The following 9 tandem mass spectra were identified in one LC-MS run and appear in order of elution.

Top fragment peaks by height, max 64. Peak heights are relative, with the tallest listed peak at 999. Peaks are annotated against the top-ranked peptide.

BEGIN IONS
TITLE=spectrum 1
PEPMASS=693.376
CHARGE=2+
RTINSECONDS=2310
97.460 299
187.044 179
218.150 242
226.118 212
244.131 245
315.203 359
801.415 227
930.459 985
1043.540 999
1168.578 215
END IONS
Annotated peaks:
| m/z | ion |
|---|---|
| 218.150 | y2 +AK |
| 801.415 | y7 |
| 930.459 | y8 +E |
| 1043.540 | y9 +I |
| 244.131 | b3 +VSG |
| 1168.578 | b11 |
| 226.118 | b3-18 |
What it could be:
1) VSGVIETNRPDAK	90%
PTMs: none; Protein: 26S proteasome regulatory subunit RPN7 (CHLRE_13g581450v5, A0A2K3D0E5); Protein's organism: Chlamydomonas reinhardtii

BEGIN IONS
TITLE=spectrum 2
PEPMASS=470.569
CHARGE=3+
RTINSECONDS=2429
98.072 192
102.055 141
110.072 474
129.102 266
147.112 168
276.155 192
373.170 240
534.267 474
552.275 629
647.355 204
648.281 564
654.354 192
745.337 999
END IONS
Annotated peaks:
| m/z | ion |
|---|---|
| 147.112 | y1 +K |
| 276.155 | y2 +E |
| 648.281 | y5 +DQE |
| 745.337 | y6 +P |
| 373.170 | y6^2 |
| 552.275 | b5 |
| 129.102 | y1-18 |
| 534.267 | b5-18 |
| 647.355 | b6-18 |
| 102.055 | imm(E) |
| 110.072 | imm(H) |
What it could be:
1) LAHETLPDQEEK	90%
PTMs: none; Protein: Uncharacterized protein (CHLRE_11g478800v5, A0A2K3D8I4); Protein's organism: Chlamydomonas reinhardtii

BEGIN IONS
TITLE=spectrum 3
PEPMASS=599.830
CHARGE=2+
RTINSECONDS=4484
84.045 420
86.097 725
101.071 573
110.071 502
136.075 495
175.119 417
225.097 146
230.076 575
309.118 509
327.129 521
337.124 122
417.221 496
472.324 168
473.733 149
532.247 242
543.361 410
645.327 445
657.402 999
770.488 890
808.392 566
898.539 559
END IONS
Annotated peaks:
| m/z | ion |
|---|---|
| 175.119 | y1 +R |
| 472.324 | y4 +AIL |
| 543.361 | y5 +A |
| 657.402 | y6 +N |
| 770.488 | y7 +L |
| 898.539 | y8 +Q |
| 230.076 | b3 +GGD |
| 84.045 | imm(Q-17) |
| 86.097 | imm(L/I) |
| 101.071 | imm(Q) |
What it could be:
1) GGDAQLNAAILR	99%
PTMs: none; Protein: anthranilate phosphoribosyltransferase (CHLRE_10g429150v5, A0A2K3D9S0); Protein's organism: Chlamydomonas reinhardtii

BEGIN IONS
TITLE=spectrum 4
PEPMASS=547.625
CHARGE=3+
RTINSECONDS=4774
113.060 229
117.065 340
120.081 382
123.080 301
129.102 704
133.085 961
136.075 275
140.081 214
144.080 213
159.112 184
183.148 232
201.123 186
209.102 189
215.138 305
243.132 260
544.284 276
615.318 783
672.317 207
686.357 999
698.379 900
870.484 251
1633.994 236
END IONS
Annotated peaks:
| m/z | ion |
|---|---|
| 544.284 | y5 |
| 615.318 | y6 +A |
| 686.357 | y7 +A |
| 870.484 | y9 +AL |
| 243.132 | b2 +LE |
| 672.317 | b7 |
| 215.138 | a2 |
What it could be:
1) LEVSGGEVALAASQGPR	90%
PTMs: none; Protein: Mannose-6-phosphate isomerase (CHLRE_02g147650v5, A0A2K3E3M9); Protein's organism: Chlamydomonas reinhardtii

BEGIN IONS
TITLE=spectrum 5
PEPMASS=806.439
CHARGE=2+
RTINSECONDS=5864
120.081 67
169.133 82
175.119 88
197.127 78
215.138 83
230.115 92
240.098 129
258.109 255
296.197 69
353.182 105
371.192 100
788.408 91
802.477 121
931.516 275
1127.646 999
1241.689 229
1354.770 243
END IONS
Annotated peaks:
| m/z | ion |
|---|---|
| 175.119 | y1 +R |
| 802.477 | y7 |
| 931.516 | y8 +E |
| 1127.646 | y10 +PV |
| 1241.689 | y11 +N |
| 1354.770 | y12 +L |
| 258.109 | b2 +QE |
| 371.192 | b3 +L |
| 240.098 | b2-18 |
| 353.182 | b3-18 |
| 230.115 | a2 |
| 169.133 | PV-28 internal |
| 197.127 | PV internal |
What it could be:
1) QELNPVETSLQVVR	90%
PTMs: none; Protein: Uncharacterized protein (CHLRE_01g059252v5, A0A2K3E8F8); Protein's organism: Chlamydomonas reinhardtii

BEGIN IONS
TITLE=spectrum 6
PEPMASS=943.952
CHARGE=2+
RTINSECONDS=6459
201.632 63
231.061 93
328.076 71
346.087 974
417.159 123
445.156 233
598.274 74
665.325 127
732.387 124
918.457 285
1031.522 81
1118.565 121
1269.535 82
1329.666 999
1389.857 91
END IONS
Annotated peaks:
| m/z | ion |
|---|---|
| 732.387 | y7 |
| 918.457 | y9 +AD |
| 1031.522 | y10 +L |
| 1118.565 | y11 +S |
| 1329.666 | y13 +PN |
| 665.325 | y13^2 |
| 231.061 | b2 +DD |
| 346.087 | b3 +D |
| 445.156 | b4 +V |
| 328.076 | b3-18 |
| 417.159 | a4 |
What it could be:
1) DDDVLPNSLADSIDQAAK	90%
PTMs: none; Protein: Uncharacterized protein (CHLRE_17g739550v5, A8IR01); Protein's organism: Chlamydomonas reinhardtii

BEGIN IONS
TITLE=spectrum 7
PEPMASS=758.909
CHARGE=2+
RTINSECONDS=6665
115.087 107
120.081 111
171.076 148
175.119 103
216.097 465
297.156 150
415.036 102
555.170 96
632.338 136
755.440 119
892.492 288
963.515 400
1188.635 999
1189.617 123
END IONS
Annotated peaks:
| m/z | ion |
|---|---|
| 175.119 | y1 +R |
| 632.338 | y6 |
| 892.492 | y8 +FL |
| 963.515 | y9 +A |
| 1188.635 | y11 +PQ |
| 216.097 | b3 +SGA |
| 297.156 | PQA internal |
| 120.081 | imm(F) |
What it could be:
1) SGALPQAFLAVTADR	90%
PTMs: none; Protein: Uncharacterized protein (CHLRE_07g313500v5, A0A2K3DIH9); Protein's organism: Chlamydomonas reinhardtii

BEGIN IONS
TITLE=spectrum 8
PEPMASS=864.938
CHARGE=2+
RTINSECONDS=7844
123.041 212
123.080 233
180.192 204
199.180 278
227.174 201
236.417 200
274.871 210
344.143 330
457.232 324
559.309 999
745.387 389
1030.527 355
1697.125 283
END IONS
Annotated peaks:
| m/z | ion |
|---|---|
| 559.309 | y5 |
| 745.387 | y6 +W |
| 1030.527 | y9 +GLD |
| 227.174 | b2 +LL |
| 457.232 | b4 +DD |
| 199.180 | a2 |
| 344.143 | LDD internal |
What it could be:
1) LLDDLEGLDWPDSIK	90%
PTMs: none; Protein: leucine--tRNA ligase (CHLRE_13g578451v5, A0A2K3D070); Protein's organism: Chlamydomonas reinhardtii

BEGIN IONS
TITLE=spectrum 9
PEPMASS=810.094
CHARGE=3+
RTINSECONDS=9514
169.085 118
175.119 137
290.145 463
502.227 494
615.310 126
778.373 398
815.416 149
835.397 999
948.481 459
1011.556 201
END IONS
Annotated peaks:
| m/z | ion |
|---|---|
| 175.119 | y1 +R |
| 290.145 | y2 +D |
| 502.227 | y4 +PD |
| 615.310 | y5 +L |
| 778.373 | y6 +Y |
| 835.397 | y7 +G |
| 948.481 | y8 +I |
| 1011.556 | b9 |
What it could be:
1) LLSPEFQPVVEQLIGYLPDDR	90%
PTMs: none; Protein: RNA helicase (CHLRE_04g223850v5, A8IT25); Protein's organism: Chlamydomonas reinhardtii

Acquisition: organism=Chlamydomonas reinhardtii. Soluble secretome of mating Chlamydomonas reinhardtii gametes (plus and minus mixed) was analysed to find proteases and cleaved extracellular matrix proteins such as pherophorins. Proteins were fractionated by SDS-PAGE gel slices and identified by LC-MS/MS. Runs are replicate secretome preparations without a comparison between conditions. Proteins were cut into peptides with trypsin. MS/MS acquired on Orbitrap Fusion.